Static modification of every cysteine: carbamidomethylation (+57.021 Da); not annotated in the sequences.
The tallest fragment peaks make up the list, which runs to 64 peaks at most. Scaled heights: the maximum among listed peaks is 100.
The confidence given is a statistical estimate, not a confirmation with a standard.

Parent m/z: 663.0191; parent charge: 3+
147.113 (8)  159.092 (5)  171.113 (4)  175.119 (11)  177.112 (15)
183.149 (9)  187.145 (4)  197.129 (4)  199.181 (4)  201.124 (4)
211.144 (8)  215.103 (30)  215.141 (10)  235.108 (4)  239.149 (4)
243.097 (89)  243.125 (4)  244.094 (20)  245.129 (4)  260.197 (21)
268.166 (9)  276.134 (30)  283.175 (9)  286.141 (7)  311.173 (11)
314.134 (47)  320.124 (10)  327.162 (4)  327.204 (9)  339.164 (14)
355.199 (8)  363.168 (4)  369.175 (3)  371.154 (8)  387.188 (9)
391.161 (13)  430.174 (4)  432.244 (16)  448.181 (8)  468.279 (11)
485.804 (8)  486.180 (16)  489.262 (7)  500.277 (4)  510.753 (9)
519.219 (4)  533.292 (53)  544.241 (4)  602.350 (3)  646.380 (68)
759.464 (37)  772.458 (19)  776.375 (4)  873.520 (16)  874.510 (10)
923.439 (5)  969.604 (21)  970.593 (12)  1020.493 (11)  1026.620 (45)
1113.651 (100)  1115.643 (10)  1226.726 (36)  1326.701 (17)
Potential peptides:
1. (fo)-DVAGDFQISGPLIITGDLK | probable, 90%
Mods: formylation on the N-terminus | Chemical formula: C89H143N21O30 | Calculated monoisotopic mass: 1986.0310 Da | Matched intensity: 74% | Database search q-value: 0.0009 | Protein: Uncharacterized protein (SMACR_05542, A0A8S9A1P9) | Organism: Sordaria macrospora | Precursor neutral mass: 1986.035 Da
Fragment matches:
147.11: y1
260.20: y2
432.24: y4
533.29: y5
646.38: y6
759.46: y7
969.60: y9
1026.62: y10
1113.65: y11
1226.73: y12
243.10: b2
314.13: b3
371.15: b4
486.18: b5
215.10: a2
286.14: a3
171.11: internal VA
183.15: internal PL-CO
187.15: internal IT-CO
197.13: internal IT-H2O
201.12: internal IS
211.14: internal PL
215.14: internal IT
244.09: internal AGD
268.17: internal GPL
276.13: internal FQ
320.12: internal GDF
355.20: internal ISGP
387.19: internal ITGD
391.16: internal DFQ
448.18: internal GDFQ

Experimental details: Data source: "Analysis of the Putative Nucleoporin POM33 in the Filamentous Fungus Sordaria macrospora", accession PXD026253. Species: Sordaria macrospora. The study asks which proteins interact with the putative nucleoporin POM33 in Sordaria macrospora, and whether it anchors the STRIPAK complex. TagRFP-T pulldowns from a POM33-TagRFP-T complemented deletion strain were compared with a free TagRFP-T control strain, with three biological replicates in two independent experiments, followed by label-free quantification. Experimental condition: material: mycelium; medium: biomalt maize medium (BMM), liquid; time: 3 days growth; extract: anti-TagRFP-T pulldown, in-gel tryptic digest. Proteins were proteolysed with trypsin. The instrument was Q Exactive HF. These are deconvoluted peaks, so an ion of higher charge, the precursor included, can appear at its 1+ m/z.